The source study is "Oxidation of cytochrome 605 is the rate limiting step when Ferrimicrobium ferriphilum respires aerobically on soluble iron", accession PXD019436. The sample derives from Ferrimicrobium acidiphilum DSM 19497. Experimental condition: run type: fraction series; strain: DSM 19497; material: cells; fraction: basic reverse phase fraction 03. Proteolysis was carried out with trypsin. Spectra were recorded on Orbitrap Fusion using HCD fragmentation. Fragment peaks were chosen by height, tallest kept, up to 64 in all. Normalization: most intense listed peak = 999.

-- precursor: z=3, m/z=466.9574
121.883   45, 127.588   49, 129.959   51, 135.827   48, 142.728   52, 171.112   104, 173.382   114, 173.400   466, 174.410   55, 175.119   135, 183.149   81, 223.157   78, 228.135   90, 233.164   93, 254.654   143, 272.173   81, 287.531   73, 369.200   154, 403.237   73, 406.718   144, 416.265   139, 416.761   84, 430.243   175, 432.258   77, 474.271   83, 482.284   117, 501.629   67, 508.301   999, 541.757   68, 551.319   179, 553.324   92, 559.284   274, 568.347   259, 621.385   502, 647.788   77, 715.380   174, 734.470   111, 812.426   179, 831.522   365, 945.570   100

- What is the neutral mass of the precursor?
  1397.850 Da, found by subtracting 1.00728 from the m/z and multiplying the difference by 3.

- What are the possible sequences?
  IGAVLNPIIPVHR [0.99]

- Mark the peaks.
  b2+ (171.112), y1+ (175.119), internal LN (228.135), y4++ (254.654), y7++ (416.265), y4+ (508.301), b6-NH3+ (551.319), b6+ (568.347), y5+ (621.385), y6+ (734.470), y7+ (831.522), y8+ (945.570)
Another precursor seems to contribute: IFAALAPGVESAPR [z=3] - y2+ (272.173), b4+ (403.237), y4+ (430.243), y5+ (559.284), y7+ (715.380), y8+ (812.426)